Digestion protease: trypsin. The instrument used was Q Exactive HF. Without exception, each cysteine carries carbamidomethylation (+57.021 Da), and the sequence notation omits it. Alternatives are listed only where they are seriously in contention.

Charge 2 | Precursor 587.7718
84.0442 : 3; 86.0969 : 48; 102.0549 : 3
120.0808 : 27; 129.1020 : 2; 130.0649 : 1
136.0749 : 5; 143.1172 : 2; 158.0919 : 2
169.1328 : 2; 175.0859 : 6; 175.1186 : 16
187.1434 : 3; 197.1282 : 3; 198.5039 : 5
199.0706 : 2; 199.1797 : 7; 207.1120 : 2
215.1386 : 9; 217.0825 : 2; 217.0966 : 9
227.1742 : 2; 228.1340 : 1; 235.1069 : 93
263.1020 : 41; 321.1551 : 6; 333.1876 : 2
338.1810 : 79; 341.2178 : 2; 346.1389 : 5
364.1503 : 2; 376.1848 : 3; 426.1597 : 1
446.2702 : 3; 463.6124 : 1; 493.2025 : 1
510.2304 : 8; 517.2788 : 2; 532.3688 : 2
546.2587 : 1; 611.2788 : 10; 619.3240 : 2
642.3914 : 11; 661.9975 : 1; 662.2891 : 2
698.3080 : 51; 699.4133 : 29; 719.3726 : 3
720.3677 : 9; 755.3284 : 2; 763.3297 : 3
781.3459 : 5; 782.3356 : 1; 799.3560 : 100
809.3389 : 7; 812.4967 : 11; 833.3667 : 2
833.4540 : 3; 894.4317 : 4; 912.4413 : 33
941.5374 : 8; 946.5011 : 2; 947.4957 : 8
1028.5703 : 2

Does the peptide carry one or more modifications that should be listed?
No, nothing to report.

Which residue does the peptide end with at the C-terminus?
R (arginine).

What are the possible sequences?
1. DFLTSTGDYR (confident)

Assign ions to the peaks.
ion	m/z
y7	799.3560
a2	235.1069
y2	338.1810
y6	698.3080
Imm-L/I	86.0969
b2	263.1020
y8	912.4413
Imm-F	120.0808
y1	175.1186
y5	611.2788
LT internal	215.1386
y4	510.2304
y2-NH3	321.1551
Imm-Y	136.0749
y7-H2O	781.3459
y8-H2O	894.4317
b3	376.1848
LT-CO internal	187.1434
LT-H2O internal	197.1282
y1-NH3	158.0919
y4-NH3	493.2025
b5-H2O	546.2587
y7-NH3	782.3356
Probable second peptide in the scan: FSEIGPVLSAR [z=2] - y3 333.1876, b3 364.1503, y4 446.2702, y6 642.3914, y7 699.4133, y8 812.4967, y9 941.5374, y10 1028.5703